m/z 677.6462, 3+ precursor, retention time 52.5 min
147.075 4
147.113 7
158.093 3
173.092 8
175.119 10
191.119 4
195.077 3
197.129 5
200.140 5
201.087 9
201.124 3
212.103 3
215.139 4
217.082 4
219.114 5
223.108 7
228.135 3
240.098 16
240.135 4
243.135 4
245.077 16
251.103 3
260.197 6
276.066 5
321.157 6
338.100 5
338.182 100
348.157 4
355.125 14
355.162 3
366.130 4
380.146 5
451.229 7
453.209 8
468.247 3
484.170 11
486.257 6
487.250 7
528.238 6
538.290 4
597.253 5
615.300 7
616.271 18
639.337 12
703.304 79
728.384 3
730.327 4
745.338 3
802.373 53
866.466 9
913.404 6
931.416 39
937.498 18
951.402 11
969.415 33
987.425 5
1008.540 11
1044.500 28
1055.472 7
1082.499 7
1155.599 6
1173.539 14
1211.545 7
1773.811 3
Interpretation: EQDELDKELEVSYDYR
ID confidence: 0.99
Formula: C87H131N21O35 | Monoisotopic mass: 2029.9116 Da | Error: +2.5 ppm | Share of listed intensity explained: 71% | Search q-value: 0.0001 | Protein match: GTPase Der (der, A0A0B7GW83) | Residues: 7-22 | Order not fixed by the main ion series: E1-Q2, D3-K7
Matched peaks: 158.093 y1-NH3, 175.119 y1, 215.139 int(EL-CO), 217.082 int(DE-CO), 223.108 int(SY-CO), 240.098 b2-H2O, 243.135 int(EL), 245.077 int(DE), 251.103 int(SY), 321.157 y2-NH3, 338.182 y2, 355.125 b3-H2O, 366.130 int(SYD), 453.209 y3, 484.170 b4-H2O, 486.257 int(ELDK), 597.253 b5-H2O, 616.271 y4, 703.304 y5, 802.373 y6, 913.404 y7-H2O, 931.416 y7, 969.415 b8-H2O, 987.425 b8, 1044.500 y8, 1082.499 b9-H2O, 1173.539 y9, 1211.545 b10-H2O, 1773.811 y14
Likely also present: AEFAANITYDIK (2+, m/z 678.35): 147.113 y1, 201.087 b2, 260.197 y2, 348.157 b3, 538.290 y4, 639.337 y5, 866.466 y7, 937.498 y8, 1008.540 y9, 1155.599 y10

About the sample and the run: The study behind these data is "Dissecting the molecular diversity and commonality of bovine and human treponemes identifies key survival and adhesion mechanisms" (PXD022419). The sample: organism: Treponema phagedenis; material: cell pellet. Enzyme: trypsin. Measurements were performed with Q Exactive as the instrument.